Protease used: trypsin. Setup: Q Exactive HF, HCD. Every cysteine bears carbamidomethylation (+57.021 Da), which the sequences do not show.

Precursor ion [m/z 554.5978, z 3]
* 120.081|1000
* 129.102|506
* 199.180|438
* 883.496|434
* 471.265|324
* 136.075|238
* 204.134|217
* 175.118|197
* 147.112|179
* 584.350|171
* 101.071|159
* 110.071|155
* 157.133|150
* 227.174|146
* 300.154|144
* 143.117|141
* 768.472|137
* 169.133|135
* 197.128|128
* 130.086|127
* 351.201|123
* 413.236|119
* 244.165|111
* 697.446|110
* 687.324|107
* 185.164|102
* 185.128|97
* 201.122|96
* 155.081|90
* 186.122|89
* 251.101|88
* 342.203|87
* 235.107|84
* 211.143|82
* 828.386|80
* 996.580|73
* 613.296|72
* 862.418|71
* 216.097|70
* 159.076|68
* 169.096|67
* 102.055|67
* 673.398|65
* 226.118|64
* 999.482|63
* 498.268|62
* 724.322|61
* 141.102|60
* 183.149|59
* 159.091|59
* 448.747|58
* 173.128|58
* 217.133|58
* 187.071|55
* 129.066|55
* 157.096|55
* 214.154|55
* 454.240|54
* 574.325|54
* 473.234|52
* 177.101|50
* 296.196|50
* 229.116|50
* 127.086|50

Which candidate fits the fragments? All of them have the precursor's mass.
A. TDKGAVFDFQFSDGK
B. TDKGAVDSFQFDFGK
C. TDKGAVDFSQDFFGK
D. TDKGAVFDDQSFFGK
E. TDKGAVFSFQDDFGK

Which one? C, TDKGAVDFSQDFFGK. Series b and y, matched ions: 4 for A, 6 for B, 8 for C, 6 for D and 4 for E.

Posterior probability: 99%
Identified fragments:
m/z 120.081: imm F
m/z 129.102: y1-H2O+
m/z 204.134: y2+
m/z 147.112: y1+
m/z 101.071: imm Q
m/z 130.086: y1-NH3+
m/z 351.201: y3+
m/z 687.324: b7+
m/z 186.122: y2-H2O+
m/z 828.386: y7+
m/z 613.296: y5+
m/z 498.268: y4+
m/z 724.322: y6-NH3+
m/z 473.234: b5+